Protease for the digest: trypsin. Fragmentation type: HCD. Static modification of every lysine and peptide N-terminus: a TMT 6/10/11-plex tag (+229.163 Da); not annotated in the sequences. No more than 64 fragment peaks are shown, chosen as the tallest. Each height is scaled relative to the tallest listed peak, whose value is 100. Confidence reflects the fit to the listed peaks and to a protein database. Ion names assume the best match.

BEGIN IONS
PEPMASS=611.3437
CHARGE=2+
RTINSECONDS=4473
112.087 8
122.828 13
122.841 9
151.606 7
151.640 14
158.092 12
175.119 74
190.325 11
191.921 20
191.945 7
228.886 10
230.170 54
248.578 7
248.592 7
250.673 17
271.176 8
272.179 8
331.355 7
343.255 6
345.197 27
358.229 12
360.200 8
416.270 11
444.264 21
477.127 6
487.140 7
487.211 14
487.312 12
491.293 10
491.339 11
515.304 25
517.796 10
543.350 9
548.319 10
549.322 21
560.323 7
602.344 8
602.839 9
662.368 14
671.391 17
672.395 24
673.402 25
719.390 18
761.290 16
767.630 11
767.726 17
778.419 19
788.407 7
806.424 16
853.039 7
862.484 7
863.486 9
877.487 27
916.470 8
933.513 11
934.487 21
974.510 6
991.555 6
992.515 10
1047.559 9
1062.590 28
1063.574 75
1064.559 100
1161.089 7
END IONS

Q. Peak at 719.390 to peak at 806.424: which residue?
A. The gap comes to 87.034. The residue that fits is serine (S), residue mass 87.032.

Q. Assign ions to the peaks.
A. 175.119 -> y1 | 416.270 -> y3 | 560.323 -> y5 | 778.419 -> y7 | 877.487 -> y8 | 345.197 -> b1 | 444.264 -> b2 | 515.304 -> b3 | 662.368 -> b4 | 719.390 -> b5 | 806.424 -> b6 | 934.487 -> b7 | 1047.559 -> b8 | 158.092 -> y1-17 | 271.176 -> y2-17 | 788.407 -> b6-18 | 916.470 -> b7-18 | 487.312 -> a3 | 602.344 -> parent-18^2+ | 602.839 -> parent-17^2+ | 112.087 -> imm. R-17 | 230.170 -> intact tag

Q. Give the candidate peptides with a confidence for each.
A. DVAFGSQIR, 99%

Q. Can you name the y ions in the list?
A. y1, y3, y5, y7 and y8.

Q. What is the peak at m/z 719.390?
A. The annotation at m/z 719.390 is b5, which stands for the first 5 residues (DVAFG), charge 1+.

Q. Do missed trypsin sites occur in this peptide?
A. No missed sites.